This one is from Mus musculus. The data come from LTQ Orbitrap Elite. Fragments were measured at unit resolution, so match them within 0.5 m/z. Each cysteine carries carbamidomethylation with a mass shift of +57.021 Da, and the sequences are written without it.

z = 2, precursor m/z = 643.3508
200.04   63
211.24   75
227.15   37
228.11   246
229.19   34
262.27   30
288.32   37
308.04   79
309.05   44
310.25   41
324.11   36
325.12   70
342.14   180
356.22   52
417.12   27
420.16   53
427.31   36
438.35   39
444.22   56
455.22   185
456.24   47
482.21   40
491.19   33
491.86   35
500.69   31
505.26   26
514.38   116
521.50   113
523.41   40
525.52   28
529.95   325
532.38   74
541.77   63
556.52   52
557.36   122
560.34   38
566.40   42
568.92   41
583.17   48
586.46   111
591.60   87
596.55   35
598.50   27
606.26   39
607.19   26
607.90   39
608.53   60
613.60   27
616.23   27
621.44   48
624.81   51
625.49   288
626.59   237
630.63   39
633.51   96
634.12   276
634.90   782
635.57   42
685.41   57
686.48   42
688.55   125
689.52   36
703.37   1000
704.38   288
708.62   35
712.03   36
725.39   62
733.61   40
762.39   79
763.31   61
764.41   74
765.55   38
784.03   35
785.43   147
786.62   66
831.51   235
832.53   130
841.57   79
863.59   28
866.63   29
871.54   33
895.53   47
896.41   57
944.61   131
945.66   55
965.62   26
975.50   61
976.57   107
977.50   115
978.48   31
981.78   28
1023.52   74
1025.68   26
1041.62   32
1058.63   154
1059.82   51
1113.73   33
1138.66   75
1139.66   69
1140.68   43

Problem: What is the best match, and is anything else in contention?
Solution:
1. NLNLKPGECLK (99%)

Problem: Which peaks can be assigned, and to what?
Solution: 211.24 is b2-NH3 | 228.11 is b2 | 324.11 is b3-H2O | 325.12 is b3-NH3 | 342.14 is b3 | 420.16 is y3 | 427.31 is a4 | 438.35 is b4-NH3 | 455.22 is b4 | 456.24 is b4+i | 529.95 is y9(2+) | 566.40 is b5-NH3 | 586.46 is y10(2+) | 606.26 is y5 | 634.12 is precursor-H2O(2+) | 685.41 is y6-H2O | 703.37 is y6 | 704.38 is y6+i | 831.51 is y7 | 832.53 is y7+i | 866.63 is b8 | 944.61 is y8 | 945.66 is y8+i | 1058.63 is y9 | 1059.82 is y9+i

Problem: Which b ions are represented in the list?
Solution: b2, b3, b4 and b8.

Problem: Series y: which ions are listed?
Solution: y3, y5, y6, y7, y8, y9 and y10.